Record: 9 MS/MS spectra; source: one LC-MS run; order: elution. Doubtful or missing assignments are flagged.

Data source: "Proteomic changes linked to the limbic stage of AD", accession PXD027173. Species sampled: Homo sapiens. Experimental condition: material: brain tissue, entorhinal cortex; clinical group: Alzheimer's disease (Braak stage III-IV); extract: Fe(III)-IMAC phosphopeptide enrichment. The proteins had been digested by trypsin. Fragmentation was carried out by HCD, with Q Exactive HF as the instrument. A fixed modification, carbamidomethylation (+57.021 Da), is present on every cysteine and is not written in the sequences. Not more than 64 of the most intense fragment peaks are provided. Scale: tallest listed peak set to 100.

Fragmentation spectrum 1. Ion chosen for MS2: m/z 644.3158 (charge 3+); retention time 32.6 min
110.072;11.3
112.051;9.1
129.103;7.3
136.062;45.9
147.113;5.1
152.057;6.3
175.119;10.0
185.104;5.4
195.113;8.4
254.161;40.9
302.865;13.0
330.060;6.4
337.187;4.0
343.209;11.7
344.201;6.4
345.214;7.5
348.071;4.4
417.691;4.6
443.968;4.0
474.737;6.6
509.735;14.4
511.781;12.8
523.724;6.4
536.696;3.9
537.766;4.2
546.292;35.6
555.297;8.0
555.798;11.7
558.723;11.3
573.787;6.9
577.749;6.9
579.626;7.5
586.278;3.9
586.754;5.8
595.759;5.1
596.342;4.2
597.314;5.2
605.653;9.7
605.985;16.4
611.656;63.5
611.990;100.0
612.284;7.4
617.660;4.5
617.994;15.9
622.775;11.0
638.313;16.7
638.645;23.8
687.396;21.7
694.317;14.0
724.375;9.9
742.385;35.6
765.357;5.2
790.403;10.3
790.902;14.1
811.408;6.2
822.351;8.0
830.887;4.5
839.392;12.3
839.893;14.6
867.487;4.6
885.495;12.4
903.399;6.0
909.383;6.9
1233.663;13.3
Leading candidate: PRPPPAAPTHS(+79.97)PSQSPAR - 85% / none of these - 15%
PTMs: phosphorylation on S11
Theoretical neutral mass: 1929.9211 Da
Protein's organism: Homo sapiens
Fragment matches:
- 110.072: immonium H
- 175.119: y1
- 195.113: int(PP)
- 254.161: b2
- 337.187: int(PPAA)
- 343.209: y3
- 344.201: b7²⁺
- 474.737: y9-H3PO4²⁺
- 511.781: b10²⁺
- 523.724: y9²⁺
- 546.292: b11-H3PO4²⁺
- 573.787: y11-H3PO4²⁺
- 586.278: b11-H2O²⁺
- 611.656: p-H3PO4³⁺
- 611.990: p-H3PO4³⁺ iso1
- 622.775: y11²⁺
- 638.313: p-H2O³⁺
- 638.645: p-NH3³⁺
- 687.396: b7
- 724.375: y7-H2O
- 742.385: y7
- 790.403: y16-H3PO4²⁺
- 790.902: y16-H3PO4²⁺ iso1
- 811.408: y8-H3PO4
- 839.392: y16²⁺
- 839.893: y16²⁺ iso1
- 867.487: b9-H2O
- 885.495: b9
- 909.383: y8

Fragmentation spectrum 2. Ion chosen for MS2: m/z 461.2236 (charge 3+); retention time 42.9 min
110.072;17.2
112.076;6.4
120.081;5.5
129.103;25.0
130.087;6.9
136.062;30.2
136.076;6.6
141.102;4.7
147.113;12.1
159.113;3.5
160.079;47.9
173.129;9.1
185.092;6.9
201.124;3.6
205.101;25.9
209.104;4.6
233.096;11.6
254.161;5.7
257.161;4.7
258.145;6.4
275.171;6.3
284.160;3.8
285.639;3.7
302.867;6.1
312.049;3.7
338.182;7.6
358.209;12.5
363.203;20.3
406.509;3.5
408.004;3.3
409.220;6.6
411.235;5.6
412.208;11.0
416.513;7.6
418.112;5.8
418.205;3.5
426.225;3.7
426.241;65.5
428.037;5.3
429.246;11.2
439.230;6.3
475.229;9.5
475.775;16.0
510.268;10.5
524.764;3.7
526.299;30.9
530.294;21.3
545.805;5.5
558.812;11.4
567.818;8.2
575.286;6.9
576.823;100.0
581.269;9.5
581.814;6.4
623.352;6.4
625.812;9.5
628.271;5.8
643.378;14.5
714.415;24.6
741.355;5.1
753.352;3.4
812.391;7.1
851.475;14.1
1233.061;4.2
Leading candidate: MTTVHAITAT(+79.97)QK - 85% / MTTVHAIT(+79.97)ATQK - 15%
PTMs: phosphorylation on T10
Theoretical neutral mass: 1380.6473 Da
Protein's organism: Homo sapiens
Fragment matches (top candidate):
- 110.072: immonium H
- 129.103: y1-H2O
- 130.087: y1-NH3
- 147.113: y1
- 173.129: int(TV-CO)
- 201.124: int(TV)
- 205.101: a2
- 209.104: int(HA)
- 233.096: b2
- 257.161: y2-H2O
- 258.145: y2-NH3
- 275.171: y2
- 285.639: b5²⁺
- 338.182: int(TVH)
- 358.209: y3-H3PO4
- 409.220: int(TVHA)
- 426.241: y8-H3PO4²⁺
- 429.246: y4-H3PO4
- 439.230: int(TTVH)
- 475.229: y8²⁺
- 475.775: y9-H3PO4²⁺
- 524.764: y9²⁺
- 526.299: y10-H3PO4²⁺
- 530.294: y5-H3PO4
- 575.286: y10²⁺
- 576.823: y11-H3PO4²⁺
- 625.812: y11²⁺
- 628.271: y5
- 643.378: y6-H3PO4
- 714.415: y7-H3PO4
- 741.355: y6
- 812.391: y7
- 851.475: y8-H3PO4

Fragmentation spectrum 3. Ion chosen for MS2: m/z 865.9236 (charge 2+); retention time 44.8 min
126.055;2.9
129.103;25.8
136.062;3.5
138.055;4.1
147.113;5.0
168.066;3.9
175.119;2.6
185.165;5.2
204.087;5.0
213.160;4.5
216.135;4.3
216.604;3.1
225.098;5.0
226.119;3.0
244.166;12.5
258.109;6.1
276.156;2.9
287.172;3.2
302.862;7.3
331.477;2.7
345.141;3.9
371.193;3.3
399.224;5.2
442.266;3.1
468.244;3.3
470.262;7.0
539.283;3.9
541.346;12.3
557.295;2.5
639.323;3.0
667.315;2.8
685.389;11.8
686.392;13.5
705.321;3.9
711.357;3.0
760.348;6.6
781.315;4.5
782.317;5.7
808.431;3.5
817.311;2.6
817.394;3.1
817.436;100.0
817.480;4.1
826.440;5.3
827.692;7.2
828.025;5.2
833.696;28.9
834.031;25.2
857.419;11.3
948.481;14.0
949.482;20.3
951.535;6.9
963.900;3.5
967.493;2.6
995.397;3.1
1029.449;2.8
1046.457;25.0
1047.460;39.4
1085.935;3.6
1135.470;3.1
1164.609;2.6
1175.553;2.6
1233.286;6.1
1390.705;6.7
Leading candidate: LVGEASKPPAPSEGS(+79.97)PK - 65% / LVGEASKPPAPS(+79.97)EGSPK - 30%
Protein's organism: Homo sapiens
Fragment matches (top candidate):
- 129.103: y1-H2O
- 147.113: y1
- 185.165: a2
- 213.160: b2
- 244.166: y2
- 258.109: int(GEA)
- 287.172: int(ASK)
- 345.141: int(GEAS)
- 399.224: b4
- 442.266: a5
- 470.262: b5
- 539.283: b6-H2O
- 557.295: b6
- 685.389: b7
- 781.315: y7
- 948.481: y10-H3PO4
- 1046.457: y10

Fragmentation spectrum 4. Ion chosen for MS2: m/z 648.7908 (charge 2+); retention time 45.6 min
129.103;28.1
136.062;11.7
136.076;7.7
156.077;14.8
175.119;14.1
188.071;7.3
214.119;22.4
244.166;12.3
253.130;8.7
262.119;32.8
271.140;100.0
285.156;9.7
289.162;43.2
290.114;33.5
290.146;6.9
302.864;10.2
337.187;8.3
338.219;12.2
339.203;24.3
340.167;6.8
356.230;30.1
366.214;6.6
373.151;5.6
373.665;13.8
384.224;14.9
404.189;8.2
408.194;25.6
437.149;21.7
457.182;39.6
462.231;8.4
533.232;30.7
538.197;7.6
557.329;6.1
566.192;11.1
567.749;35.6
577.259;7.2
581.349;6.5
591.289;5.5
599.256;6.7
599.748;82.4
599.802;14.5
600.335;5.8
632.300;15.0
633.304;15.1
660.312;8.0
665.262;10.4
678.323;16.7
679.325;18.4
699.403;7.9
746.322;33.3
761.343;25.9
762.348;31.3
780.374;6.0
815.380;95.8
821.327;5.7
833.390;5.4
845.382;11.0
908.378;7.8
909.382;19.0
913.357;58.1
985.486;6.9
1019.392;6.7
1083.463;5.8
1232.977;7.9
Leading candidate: VNGLPSPTHS(+79.97)AH - 40% / VNGLPS(+79.97)PTHSAH - 20% / VNGLPSPT(+79.97)HSAH - 15% / none of these - 25%
Fragment matches (top candidate):
- 156.077: y1
- 214.119: b2
- 253.130: b3-H2O
- 271.140: b3
- 285.156: int(NGL)
- 356.230: a4
- 366.214: b4-H2O
- 384.224: b4
- 408.194: y8-H3PO4²⁺
- 457.182: y8²⁺
- 533.232: y10-H2O²⁺
- 599.256: y11²⁺
- 599.802: p-H3PO4²⁺
- 815.380: y8-H3PO4
- 913.357: y8
- 985.486: y10-H3PO4
- 1083.463: y10

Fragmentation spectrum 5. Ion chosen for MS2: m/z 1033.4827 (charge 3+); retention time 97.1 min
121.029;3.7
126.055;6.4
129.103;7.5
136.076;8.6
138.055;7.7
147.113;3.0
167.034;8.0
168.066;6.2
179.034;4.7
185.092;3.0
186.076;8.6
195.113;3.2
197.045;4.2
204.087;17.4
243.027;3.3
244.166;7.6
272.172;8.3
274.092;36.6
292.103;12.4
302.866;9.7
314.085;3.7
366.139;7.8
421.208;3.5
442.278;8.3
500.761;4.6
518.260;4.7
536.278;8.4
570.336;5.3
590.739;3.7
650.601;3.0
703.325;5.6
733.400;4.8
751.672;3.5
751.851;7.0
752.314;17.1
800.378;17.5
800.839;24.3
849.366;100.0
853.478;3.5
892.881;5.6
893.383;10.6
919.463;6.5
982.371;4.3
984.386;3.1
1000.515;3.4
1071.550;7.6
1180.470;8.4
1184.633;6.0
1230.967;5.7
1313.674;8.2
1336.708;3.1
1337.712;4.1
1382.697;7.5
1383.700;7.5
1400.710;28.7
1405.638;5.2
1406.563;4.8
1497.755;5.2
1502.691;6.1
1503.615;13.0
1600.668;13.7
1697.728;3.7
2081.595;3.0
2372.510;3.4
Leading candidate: KAPQSLEVM(+15.99)AIESPPPPEPTPADCQS(+79.97)PK with an M+1 precursor - 90%
PTMs: oxidation on M9 and phosphorylation on S26
Theoretical neutral mass: 3096.4185 Da
Protein's organism: Homo sapiens
Fragment matches:
- 129.103: y1-H2O
- 147.113: y1
- 185.092: int(SP)
- 195.113: int(PP)
- 244.166: y2
- 421.208: int(PPPE)
- 500.761: b9²⁺
- 518.260: int(PPPPE)
- 536.278: b10²⁺
- 590.739: y10²⁺
- 703.325: y13-H3PO4²⁺
- 751.851: y14-H3PO4²⁺
- 752.314: y13²⁺
- 800.378: y15-H3PO4²⁺
- 800.839: y14²⁺
- 849.366: y15²⁺
- 853.478: b8
- 892.881: y16²⁺
- 893.383: y16²⁺ iso1
- 982.371: y8
- 1000.515: b9
- 1071.550: b10
- 1180.470: y10
- 1184.633: b11
- 1313.674: b12
- 1336.708: b13-CH4SO
- 1337.712: b13-CH4SO iso1
- 1382.697: b13-H2O
- 1383.700: b13-H2O iso1
- 1400.710: b13
- 1405.638: y13-H3PO4
- 1406.563: y12
- 1497.755: b14
- 1502.691: y14-H3PO4
- 1503.615: y13
- 1600.668: y14
- 1697.728: y15

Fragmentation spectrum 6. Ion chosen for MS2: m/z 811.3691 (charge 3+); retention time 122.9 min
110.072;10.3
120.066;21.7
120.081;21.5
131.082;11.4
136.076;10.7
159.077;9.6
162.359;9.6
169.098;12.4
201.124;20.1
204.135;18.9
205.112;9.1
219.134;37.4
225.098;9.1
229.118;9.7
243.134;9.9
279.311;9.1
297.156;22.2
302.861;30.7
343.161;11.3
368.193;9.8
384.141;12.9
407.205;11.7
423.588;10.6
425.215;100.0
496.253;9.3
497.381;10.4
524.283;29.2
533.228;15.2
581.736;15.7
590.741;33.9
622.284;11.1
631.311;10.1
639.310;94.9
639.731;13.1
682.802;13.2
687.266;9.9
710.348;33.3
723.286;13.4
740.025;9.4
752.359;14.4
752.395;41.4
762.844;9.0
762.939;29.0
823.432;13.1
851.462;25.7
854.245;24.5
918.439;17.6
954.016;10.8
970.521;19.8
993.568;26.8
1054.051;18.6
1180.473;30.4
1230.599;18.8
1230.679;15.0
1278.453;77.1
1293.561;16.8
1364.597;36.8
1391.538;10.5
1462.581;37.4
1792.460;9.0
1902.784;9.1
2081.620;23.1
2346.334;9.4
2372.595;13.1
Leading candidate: HSSLPTES(+79.97)DEDIAPAQQVDIVT - 90%
PTMs: phosphorylation on S8
Theoretical neutral mass: 2431.0792 Da
Protein's organism: Homo sapiens
Fragment matches:
- 110.072: immonium H
- 120.066: y1
- 169.098: int(AP)
- 201.124: y2-H2O
- 219.134: y2
- 225.098: b2
- 229.118: int(DI)
- 297.156: int(PAQ)
- 343.161: int(QVD)
- 368.193: int(APAQ)
- 407.205: b4-H2O
- 425.215: b4
- 524.283: int(PAQQV)
- 533.228: b10-H3PO4²⁺
- 590.741: b11-H3PO4²⁺
- 639.310: int(PAQQVD)
- 639.731: b11²⁺
- 682.802: b13-H3PO4²⁺
- 687.266: b12-H2O²⁺
- 752.359: b7
- 970.521: y9
- 1180.473: b11-H3PO4
- 1278.453: b11
- 1293.561: b12-H3PO4
- 1364.597: b13-H3PO4
- 1391.538: b12
- 1462.581: b13

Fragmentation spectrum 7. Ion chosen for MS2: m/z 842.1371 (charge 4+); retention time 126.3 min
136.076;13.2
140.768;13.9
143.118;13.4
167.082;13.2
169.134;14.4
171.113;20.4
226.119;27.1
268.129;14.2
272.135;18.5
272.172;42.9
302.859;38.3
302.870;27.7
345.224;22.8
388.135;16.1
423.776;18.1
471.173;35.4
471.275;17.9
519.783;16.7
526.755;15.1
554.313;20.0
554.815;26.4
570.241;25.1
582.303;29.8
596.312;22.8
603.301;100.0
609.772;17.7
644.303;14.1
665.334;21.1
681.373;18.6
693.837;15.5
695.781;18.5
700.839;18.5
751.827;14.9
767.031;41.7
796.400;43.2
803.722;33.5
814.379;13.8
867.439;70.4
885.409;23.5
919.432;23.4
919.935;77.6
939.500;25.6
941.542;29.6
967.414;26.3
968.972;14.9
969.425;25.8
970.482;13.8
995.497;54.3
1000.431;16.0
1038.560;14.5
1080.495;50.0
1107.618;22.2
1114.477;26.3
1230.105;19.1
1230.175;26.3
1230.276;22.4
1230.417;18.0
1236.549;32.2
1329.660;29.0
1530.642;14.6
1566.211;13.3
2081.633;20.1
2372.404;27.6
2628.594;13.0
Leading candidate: RDPSSNDIN(+0.98)GGM(+15.99)EPTPSTVSTPS(+79.97)PSADLLGLR - 85% / none of these - 15%
PTMs: deamidation on N9, oxidation on M12 and phosphorylation on S23
Theoretical neutral mass: 3364.5130 Da
Protein's organism: Homo sapiens
Fragment matches:
- 272.135: b2
- 345.224: y3
- 471.275: y9²⁺
- 554.313: y11-H3PO4²⁺
- 554.815: y11-H3PO4²⁺ iso1
- 603.301: y11²⁺
- 695.781: b13²⁺
- 885.409: b8
- 939.500: y19-H3PO4²⁺
- 941.542: y9
- 1000.431: b9
- 1107.618: y11-H3PO4
- 1114.477: b11

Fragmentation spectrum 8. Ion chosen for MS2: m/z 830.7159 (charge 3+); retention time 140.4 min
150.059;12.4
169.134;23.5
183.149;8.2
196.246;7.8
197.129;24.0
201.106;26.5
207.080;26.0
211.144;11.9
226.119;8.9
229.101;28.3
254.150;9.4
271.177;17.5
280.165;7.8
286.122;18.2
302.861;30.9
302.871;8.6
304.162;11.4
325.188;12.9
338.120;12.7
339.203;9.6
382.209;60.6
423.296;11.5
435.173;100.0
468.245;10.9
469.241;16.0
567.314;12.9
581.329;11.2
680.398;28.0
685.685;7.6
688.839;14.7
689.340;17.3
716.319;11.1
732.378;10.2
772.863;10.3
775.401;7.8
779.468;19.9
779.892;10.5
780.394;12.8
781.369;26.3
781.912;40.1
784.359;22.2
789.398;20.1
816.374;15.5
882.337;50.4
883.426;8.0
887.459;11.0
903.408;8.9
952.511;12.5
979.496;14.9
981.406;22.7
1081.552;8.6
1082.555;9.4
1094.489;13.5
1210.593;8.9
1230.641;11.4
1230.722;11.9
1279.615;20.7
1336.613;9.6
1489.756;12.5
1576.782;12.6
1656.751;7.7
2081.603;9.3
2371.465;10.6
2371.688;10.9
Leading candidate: IPIVAQNSEEES(+79.97)PLSPVGQPMGM - 99%
PTMs: phosphorylation on S12
Theoretical neutral mass: 2489.1219 Da
Protein's organism: Homo sapiens
Fragment matches:
- 150.059: y1
- 183.149: a2
- 207.080: y2
- 211.144: b2
- 254.150: int(PVG)
- 286.122: int(PMG)
- 338.120: y3
- 382.209: int(PVGQ)
- 423.296: b4
- 435.173: y4
- 816.374: y8
- 903.408: y9
- 952.511: b9
- 1081.552: b10
- 1082.555: b10 iso1
- 1210.593: b11
- 1279.615: b12-H3PO4
- 1489.756: b14-H3PO4
- 1576.782: b15-H3PO4
- 1656.751: b15-H2O

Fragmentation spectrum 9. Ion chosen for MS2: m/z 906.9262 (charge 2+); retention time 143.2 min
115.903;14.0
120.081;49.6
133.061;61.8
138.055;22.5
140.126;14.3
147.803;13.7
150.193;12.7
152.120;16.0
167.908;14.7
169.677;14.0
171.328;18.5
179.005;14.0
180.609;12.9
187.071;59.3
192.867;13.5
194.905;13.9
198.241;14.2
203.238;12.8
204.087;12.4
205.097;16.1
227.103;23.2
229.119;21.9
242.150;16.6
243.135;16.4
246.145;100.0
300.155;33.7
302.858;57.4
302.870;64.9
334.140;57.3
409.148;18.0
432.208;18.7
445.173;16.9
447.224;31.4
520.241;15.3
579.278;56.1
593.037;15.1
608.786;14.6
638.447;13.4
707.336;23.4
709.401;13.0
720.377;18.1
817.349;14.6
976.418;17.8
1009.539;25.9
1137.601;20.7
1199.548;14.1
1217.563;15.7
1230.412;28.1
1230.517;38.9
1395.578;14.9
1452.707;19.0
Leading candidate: QLS(+79.97)PESLGTLQFGELN - 80% / QLSPES(+79.97)LGTLQFGELN - 10%
Protein's organism: Homo sapiens
Fragment matches (top candidate):
- 120.081: immonium F
- 133.061: y1
- 229.119: y2-NH3
- 242.150: b2
- 246.145: y2
- 300.155: int(GEL)
- 334.140: int(FGE)
- 409.148: b3
- 432.208: y4
- 447.224: int(FGEL)
- 579.278: y5
- 707.336: y6
- 817.349: b7-H2O